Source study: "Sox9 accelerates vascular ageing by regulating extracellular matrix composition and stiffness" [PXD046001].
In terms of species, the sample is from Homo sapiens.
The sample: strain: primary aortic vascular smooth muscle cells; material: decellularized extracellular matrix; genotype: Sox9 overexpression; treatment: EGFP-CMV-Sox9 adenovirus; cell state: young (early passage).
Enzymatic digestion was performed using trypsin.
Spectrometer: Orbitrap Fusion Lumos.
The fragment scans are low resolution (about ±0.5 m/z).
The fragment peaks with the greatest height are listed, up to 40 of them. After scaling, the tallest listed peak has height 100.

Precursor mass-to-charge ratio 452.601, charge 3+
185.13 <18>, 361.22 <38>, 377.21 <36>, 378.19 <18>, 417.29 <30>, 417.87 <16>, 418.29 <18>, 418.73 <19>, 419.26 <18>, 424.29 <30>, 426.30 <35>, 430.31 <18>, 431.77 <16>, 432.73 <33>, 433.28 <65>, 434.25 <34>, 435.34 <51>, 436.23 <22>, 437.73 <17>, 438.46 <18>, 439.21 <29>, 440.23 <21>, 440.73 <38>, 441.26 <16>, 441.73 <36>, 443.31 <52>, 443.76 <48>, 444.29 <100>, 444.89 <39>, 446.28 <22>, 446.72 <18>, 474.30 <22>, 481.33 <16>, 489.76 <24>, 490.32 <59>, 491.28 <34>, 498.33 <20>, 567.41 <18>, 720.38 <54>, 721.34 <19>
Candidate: KLVILEGELE(cam)R
Confidence: 35%
Measured neutral mass: 1354.781 Da
Peak assignments: y2 (361.22), b7^2 (377.21), y3 (474.30), b9^2 (498.33), b5 (567.41), precursor-18^3 (446.72)